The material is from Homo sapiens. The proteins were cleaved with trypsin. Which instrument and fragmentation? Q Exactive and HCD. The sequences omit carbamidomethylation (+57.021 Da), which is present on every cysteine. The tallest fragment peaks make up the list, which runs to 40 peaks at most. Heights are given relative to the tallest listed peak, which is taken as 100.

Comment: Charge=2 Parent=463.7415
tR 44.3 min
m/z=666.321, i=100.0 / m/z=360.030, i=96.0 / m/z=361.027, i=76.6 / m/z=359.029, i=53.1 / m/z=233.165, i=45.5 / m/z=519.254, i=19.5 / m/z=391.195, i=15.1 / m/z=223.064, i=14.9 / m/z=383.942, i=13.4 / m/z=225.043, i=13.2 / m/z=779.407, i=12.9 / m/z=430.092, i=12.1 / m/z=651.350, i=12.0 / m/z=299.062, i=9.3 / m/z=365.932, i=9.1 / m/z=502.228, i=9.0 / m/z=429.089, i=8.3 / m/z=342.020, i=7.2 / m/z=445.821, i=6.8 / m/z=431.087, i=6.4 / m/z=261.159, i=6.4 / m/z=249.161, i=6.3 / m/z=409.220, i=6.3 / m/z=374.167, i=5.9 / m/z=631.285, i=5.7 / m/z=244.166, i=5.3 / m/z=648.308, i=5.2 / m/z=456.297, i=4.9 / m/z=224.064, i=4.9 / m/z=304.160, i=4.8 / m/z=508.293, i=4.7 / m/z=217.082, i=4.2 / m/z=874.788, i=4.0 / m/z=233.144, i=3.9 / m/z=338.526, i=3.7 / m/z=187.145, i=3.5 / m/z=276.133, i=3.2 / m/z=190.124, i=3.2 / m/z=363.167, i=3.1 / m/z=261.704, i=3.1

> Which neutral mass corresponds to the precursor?
925.468 Da, calculated as (m/z − 1.00728) × 2.

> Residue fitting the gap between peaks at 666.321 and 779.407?
Peak-to-peak difference 113.086; matches leucine or isoleucine (L/I), residue mass 113.084.

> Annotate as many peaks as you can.
233.165,a_2
261.159,b_2
304.160,y_2
363.167,int. FQS
374.167,y_3-NH3
391.195,y_3
502.228,y_4-NH3
519.254,y_4
648.308,y_5-H2O
666.321,y_5
779.407,y_6

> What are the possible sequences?
* FIFQSER - 99%

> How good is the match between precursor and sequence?
A theoretical m/z of 463.7402 puts the error at +2.9 ppm.

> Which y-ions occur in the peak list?
y2, y3, y4, y5 and y6.

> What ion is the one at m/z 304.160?
The ion y_2 gives the peak at m/z 304.160; it corresponds to the last 2 residues (ER), charge 1+.

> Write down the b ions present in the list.
b2.